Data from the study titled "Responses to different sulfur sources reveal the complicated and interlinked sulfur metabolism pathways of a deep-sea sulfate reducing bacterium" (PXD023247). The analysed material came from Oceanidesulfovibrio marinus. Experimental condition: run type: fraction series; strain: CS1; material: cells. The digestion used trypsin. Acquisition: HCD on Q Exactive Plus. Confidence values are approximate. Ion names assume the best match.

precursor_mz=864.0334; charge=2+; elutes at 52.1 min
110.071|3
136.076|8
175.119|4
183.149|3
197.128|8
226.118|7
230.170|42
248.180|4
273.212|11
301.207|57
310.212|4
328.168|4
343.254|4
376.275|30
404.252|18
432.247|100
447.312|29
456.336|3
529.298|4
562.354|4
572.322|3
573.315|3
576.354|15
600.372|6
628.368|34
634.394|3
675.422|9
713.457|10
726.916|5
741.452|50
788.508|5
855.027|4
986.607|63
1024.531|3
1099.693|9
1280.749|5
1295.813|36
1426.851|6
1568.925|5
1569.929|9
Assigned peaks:
  432.247 b2
  986.607 y7
  301.207 b1
  741.452 b5
  230.170 intact tag
  1295.813 y10
  628.368 b4
  376.275 y1
  447.312 y2
  404.252 a2
  576.354 y3
  273.212 a1
  713.457 a5
  675.422 y4
  1099.693 y8
  197.128 internal PV
  1426.851 y11
  600.372 a4
  788.508 y5
  1280.749 b10
  855.027 precursor-H2O++
  310.212 internal PVI
  529.298 b3
  328.168 internal MPV
Proposed peptide: [TMT6plex]-AMPVIPTLVEAK[TMT6plex]
Estimated probability: 0.99
PTMs: a TMT 6/10/11-plex tag on the N-terminus and a TMT 6/10/11-plex tag on K12 | Monoisotopic mass: 1726.0469 Da | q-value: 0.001 | Observed mass: 1726.052 Da